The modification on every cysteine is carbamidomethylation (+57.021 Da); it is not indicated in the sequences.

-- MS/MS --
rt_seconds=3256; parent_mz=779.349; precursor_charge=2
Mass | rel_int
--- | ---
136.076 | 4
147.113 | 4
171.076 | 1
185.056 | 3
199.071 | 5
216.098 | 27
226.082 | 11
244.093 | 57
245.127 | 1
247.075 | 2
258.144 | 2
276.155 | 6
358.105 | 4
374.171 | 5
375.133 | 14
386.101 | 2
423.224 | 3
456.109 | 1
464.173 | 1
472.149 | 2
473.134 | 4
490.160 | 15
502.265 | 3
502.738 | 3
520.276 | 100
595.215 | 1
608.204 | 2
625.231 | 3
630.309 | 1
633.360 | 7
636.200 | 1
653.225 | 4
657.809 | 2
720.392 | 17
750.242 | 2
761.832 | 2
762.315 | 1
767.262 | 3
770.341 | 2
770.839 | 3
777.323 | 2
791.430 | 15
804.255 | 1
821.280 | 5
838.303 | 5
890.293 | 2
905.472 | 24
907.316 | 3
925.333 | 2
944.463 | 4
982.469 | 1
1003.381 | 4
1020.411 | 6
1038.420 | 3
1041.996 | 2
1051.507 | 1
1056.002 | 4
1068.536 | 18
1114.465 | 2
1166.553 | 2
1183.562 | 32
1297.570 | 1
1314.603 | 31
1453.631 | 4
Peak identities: y1 +K at 147.113, y2 +E at 276.155, y3 +F at 423.224, y4 +P at 520.276, y5 +I at 633.360, y6 +S at 720.392, y7 +A at 791.430, y8 +N at 905.472, y9 +Y at 1068.536, y10 +D at 1183.562, y11 +M at 1314.603, y11(2+) at 657.809, b2 +NE at 244.093, b3 +M at 375.133, b4 +D at 490.160, b5 +Y at 653.225, b6 +N at 767.262, b7 +A at 838.303, b8 +S at 925.333, b9 +I at 1038.420, y2-H2O at 258.144, y4-H2O at 502.265, y9-NH3 at 1051.507, y11-NH3 at 1297.570, b2-H2O at 226.082, b3-NH3 at 358.105, b4-H2O at 472.149, b4-NH3 at 473.134, b5-NH3 at 636.200, b6-NH3 at 750.242, b7-NH3 at 821.280, b9-H2O at 1020.411, a2 at 216.098, a5 at 625.231, precursor-H2O(2+) at 770.341, precursor-NH3(2+) at 770.839, int(PF) at 245.127, int(MD) at 247.075, int(PFE) at 374.171, imm Y at 136.076
Candidate: NEMDYNASIPFEK, probability 0.99
Formula: C68H100N16O24S; Cleavages seen: 11 of 12; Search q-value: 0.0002; Source protein: Pre-mRNA-splicing factor cdc5 (cdc5, P39964); Species: Schizosaccharomyces pombe; Observed mass: 1556.683 Da

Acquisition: Species sampled: Schizosaccharomyces pombe. Recorded for this sample: strain: h- cwf28-TAP::KanMX4; genotype: Cwf28 C-terminally TAP-tagged; material: tandem affinity purification eluate from cells; treatment: bait: Cwf28-TAP; medium: YE + 5S, 32 °C; extract: tandem affinity purification, tryptic digest. Proteolysis: trypsin. Acquisition: HCD on LTQ Orbitrap Elite.